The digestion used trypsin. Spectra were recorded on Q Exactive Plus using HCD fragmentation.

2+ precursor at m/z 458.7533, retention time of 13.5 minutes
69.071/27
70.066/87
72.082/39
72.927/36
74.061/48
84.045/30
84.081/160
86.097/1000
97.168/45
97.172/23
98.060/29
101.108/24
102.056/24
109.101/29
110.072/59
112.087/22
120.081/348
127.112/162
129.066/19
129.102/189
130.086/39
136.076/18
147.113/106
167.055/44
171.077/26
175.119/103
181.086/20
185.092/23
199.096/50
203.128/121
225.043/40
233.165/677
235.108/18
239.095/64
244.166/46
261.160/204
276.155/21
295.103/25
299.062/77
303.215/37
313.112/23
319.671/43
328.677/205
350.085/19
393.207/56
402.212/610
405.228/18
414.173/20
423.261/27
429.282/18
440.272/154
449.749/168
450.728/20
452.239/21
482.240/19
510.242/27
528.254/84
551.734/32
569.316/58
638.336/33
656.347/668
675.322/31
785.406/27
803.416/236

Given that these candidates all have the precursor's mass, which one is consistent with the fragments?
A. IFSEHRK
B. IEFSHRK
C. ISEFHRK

Selected: A, IFSEHRK. b and y ions matched in the spectrum: 9 for A, 5 for B and 5 for C.

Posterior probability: 0.99
Assignments:
y1 147.11
y2 303.22
y3 440.27
y4 569.32
y5 656.35
y5(2+) 328.68
y6 803.42
y6(2+) 402.21
b2 261.16
y1-H2O 129.10
y1-NH3 130.09
y4-H2O(2+) 276.16
y5-H2O 638.34
y5-H2O(2+) 319.67
y6-H2O 785.41
y6-H2O(2+) 393.21
a2 233.17
prec-H2O(2+) 449.75
internal-FS 235.11
internal-SEHR 510.24
immonium E-H2O 84.05
immonium K-NH3 84.08
immonium L/I 86.10
immonium K 101.11
immonium E 102.06
immonium H 110.07
immonium R-NH3 112.09
immonium F 120.08